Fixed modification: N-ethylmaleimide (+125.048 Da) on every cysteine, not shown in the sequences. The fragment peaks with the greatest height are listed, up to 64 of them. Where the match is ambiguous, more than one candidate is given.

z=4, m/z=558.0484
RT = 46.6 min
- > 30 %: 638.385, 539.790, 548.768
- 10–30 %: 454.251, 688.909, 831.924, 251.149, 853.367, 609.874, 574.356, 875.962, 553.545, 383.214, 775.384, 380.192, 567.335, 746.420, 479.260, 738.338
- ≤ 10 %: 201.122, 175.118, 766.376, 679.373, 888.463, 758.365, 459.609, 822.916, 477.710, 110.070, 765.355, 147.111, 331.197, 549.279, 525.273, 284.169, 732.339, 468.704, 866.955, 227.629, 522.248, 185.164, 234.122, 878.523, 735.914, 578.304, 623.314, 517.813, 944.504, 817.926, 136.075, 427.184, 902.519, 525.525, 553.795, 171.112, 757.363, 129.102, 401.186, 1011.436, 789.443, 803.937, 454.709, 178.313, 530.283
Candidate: LHEVSGDDTGALRPTLLAAHR
Match probability: 99%
Error: -0.8 ppm
Share of listed intensity explained: 70%
Measured neutral mass: 2228.164 Da
Stretches of unproven order: L1-H2, S5-G6, P14-T15, A19-H20
Explained peaks: y(12)^2 638.39; y(4) 454.25; y(13)^2 688.91; b(16)^2 831.92; b(2) 251.15; b(8) 853.37; y(11)^2 609.87; y(10)^2 574.36; y(17)^2 875.96; precursor-H2O^4 553.55; y(3) 383.21; b(15)^2 775.38; b(3) 380.19; y(5) 567.34; y(14)^2 746.42; b(4) 479.26; b(7) 738.34; y(1) 175.12; b(15)-H2O^2 766.38; b(17)^2 888.46; y(13)^3 459.61; b(16)-H2O^2 822.92; b(9)^2 477.71; immonium H 110.07; y(5)^2 284.17; b(9)-H2O^2 468.70; y(17)-H2O^2 866.96; y(4)^2 227.63; y(8) 878.52; b(6) 623.31; y(9)^2 517.81; b(8)^2 427.18; precursor-NH3^4 553.80; b(10) 1011.44; y(15)^2 803.94

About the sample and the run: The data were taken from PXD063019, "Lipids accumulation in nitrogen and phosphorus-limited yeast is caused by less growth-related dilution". The study's record names Yarrowia lipolytica and Rhodotorula toruloides. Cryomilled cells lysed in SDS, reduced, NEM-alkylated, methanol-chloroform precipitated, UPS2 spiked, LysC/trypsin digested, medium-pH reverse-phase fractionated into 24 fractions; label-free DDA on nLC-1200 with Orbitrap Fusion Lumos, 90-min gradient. Sample details: strain: IFO0880; material: cells; method: label-free data-dependent acquisition, Orbitrap Fusion Lumos. Peptides were generated by digestion with trypsin. The data were collected using HCD fragmentation.